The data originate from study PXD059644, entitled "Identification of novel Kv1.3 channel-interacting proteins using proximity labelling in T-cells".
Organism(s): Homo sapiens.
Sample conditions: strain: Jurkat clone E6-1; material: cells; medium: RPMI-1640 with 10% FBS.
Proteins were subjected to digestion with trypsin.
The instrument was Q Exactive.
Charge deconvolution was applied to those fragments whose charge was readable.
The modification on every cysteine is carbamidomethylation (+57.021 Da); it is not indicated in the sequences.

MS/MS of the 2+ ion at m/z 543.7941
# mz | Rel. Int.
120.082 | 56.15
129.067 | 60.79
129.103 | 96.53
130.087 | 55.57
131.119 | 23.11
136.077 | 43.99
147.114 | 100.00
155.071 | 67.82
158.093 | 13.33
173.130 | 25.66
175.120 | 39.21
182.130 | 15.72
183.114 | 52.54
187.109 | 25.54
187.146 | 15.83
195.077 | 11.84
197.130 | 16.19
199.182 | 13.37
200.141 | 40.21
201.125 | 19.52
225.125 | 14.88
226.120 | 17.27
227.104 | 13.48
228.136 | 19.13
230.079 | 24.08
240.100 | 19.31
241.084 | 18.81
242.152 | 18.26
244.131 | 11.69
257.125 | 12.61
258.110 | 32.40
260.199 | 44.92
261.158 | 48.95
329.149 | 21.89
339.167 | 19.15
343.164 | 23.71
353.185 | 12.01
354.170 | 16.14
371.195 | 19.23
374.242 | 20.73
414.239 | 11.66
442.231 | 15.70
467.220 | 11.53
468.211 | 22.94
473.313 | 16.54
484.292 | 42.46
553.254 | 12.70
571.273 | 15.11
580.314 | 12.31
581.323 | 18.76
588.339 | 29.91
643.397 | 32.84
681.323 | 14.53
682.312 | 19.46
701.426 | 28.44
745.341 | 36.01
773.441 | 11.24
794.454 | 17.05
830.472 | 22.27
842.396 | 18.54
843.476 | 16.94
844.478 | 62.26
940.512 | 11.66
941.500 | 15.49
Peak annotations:
- y1 +K, 147.114
- y2 +I, 260.199
- y4 +NV, 473.313
- y5 +D, 588.339
- y6 +L, 701.426
- y7 +E, 830.472
- b2 +GA, 129.067
- b3 +Q, 257.125
- y1-H2O, 129.103
- y1-NH3, 130.087
- y8-H2O, 940.512
- y8-NH3, 941.500
- b3-NH3, 240.100
- int. AQE, 329.149
- int. LDN, 343.164
- int. QEL-H2O, 353.185
- int. QEL, 371.195
- int. AQEL, 442.231
Rank 1: GAQELDNVIK (prob. 99%)
Formula: C46H79N13O17
Mass error: +1.8 ppm
Intensity explained: 35%
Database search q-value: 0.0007
Observed mass: 1085.574 Da
Order not fixed by the main ion series: G1-A2, N7-V8